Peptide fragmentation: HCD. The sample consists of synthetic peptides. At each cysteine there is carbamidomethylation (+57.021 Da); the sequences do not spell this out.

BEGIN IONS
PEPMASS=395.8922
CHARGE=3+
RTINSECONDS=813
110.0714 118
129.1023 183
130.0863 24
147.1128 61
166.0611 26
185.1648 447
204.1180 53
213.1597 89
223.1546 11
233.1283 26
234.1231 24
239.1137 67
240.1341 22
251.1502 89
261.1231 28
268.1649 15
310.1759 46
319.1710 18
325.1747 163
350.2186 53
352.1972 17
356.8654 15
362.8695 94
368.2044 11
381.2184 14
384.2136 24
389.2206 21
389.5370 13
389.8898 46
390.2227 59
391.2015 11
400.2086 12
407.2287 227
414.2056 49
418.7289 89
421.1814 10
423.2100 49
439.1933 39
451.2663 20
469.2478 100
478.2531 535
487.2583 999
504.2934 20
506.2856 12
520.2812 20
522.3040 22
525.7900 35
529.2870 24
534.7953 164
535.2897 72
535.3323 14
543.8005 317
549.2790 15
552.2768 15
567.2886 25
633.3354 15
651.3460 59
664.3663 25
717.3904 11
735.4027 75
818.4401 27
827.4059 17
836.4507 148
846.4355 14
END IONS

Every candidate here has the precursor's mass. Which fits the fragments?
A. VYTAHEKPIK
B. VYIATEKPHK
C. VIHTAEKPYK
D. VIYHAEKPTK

Best fit: C
Number of matched b and y ions: 3 for A, 4 for B, 19 for C and 5 for D.

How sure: 99%
Fragment annotation:
| m/z | ion |
|---|---|
| 110.0714 | imm(H) |
| 129.1023 | y1-H2O |
| 130.0863 | y1-NH3 |
| 147.1128 | y1 |
| 185.1648 | a2 |
| 204.1180 | y3 2+ |
| 213.1597 | b2 |
| 223.1546 | internal-IH-CO |
| 233.1283 | internal-PY-CO |
| 239.1137 | internal-HT |
| 251.1502 | internal-IH |
| 261.1231 | internal-PY |
| 268.1649 | y4 2+ |
| 310.1759 | y2 |
| 325.1747 | y8 3+ |
| 350.2186 | b3 |
| 352.1972 | internal-IHT |
| 362.8695 | y9 3+ |
| 368.2044 | y6 2+ |
| 381.2184 | b7-H2O 2+ |
| 389.2206 | y3-H2O |
| 389.8898 | p-H2O 3+ |
| 390.2227 | b7 2+ |
| 407.2287 | y3 |
| 418.7289 | y7 2+ |
| 439.1933 | internal-HTAE |
| 451.2663 | b4 |
| 478.2531 | y8-H2O 2+ |
| 487.2583 | y8 2+ |
| 504.2934 | b5-H2O |
| 520.2812 | b9 2+ |
| 522.3040 | b5 |
| 534.7953 | y9-H2O 2+ |
| 535.2897 | y9-NH3 2+ |
| 543.8005 | y9 2+ |
| 633.3354 | b6-H2O |
| 651.3460 | b6 |
| 664.3663 | y5 |
| 717.3904 | y6-H2O |
| 735.4027 | y6 |
| 818.4401 | y7-H2O |
| 836.4507 | y7 |